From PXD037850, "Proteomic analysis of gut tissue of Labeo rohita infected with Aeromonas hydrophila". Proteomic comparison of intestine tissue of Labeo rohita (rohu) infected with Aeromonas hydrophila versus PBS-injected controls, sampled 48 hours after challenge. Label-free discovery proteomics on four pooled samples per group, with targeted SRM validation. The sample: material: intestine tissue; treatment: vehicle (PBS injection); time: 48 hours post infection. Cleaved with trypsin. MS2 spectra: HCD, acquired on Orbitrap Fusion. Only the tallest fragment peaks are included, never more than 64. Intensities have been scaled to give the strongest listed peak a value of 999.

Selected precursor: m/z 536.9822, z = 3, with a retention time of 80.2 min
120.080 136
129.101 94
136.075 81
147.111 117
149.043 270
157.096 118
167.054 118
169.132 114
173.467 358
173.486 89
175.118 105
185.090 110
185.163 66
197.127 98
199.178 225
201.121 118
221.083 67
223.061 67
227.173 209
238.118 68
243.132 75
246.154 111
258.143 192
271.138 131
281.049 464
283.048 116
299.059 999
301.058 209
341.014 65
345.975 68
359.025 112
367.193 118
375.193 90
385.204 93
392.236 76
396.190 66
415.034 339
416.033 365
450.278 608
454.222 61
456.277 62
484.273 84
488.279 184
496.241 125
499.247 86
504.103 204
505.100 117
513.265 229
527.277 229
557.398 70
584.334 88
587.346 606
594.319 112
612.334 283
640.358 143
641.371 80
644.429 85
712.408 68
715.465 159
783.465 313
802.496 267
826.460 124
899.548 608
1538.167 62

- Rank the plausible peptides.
  LLVESGLNPVVLEAR [0.99]

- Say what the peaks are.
  175.118  y1
199.178  a2
227.173  b2
246.154  y2
375.193  y3
392.236  y7(2+)
488.279  y4
587.346  y5
783.465  y7
826.460  b8
Probable second peptide in the scan: QAAIEVVPSASALIIK (3+, m/z 537.32): y1 147.111, b3 271.138, b5 513.265, y5 557.398, b6 612.334, y6 644.429, y7 715.465, y8 802.496, y9 899.548